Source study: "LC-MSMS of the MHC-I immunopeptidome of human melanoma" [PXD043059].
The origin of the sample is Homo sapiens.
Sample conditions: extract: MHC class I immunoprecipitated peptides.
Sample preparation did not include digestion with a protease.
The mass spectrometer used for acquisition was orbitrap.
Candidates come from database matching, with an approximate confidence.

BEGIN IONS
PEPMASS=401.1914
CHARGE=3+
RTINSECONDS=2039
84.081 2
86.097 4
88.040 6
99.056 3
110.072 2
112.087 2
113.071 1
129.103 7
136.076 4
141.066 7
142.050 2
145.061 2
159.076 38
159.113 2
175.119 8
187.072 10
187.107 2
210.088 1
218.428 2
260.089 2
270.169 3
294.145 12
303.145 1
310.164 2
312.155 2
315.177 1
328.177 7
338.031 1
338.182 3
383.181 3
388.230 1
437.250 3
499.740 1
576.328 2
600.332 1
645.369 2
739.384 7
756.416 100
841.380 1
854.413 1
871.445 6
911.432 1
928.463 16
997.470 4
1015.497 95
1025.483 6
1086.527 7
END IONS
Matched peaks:
- 88.040: a1
- 112.087: imm R-NH3
- 136.076: imm Y
- 145.061: int SG
- 159.076: a2
- 175.119: y1
- 187.072: b2
- 260.089: int SGD
- 338.182: y2
- 437.250: y3
- 499.740: y8-NH3++
- 576.328: y4-NH3
- 739.384: y5-NH3
- 756.416: y5
- 854.413: y6-NH3
- 871.445: y6
- 911.432: y7-NH3
- 928.463: y7
- 1015.497: y8
- 1086.527: y9
Peptide matches:
1. DASGDYRVYR 99%
Chemical formula: C51H76N16O18; Theoretical neutral mass: 1200.5523 Da; Precursor error: +0.0 ppm; Share of listed intensity explained: 79%; Cleavages seen: 8 of 9; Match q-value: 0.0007; From protein: Beta-1,4-glucuronyltransferase 1 (B4GAT1, O43505); Residues: 74-83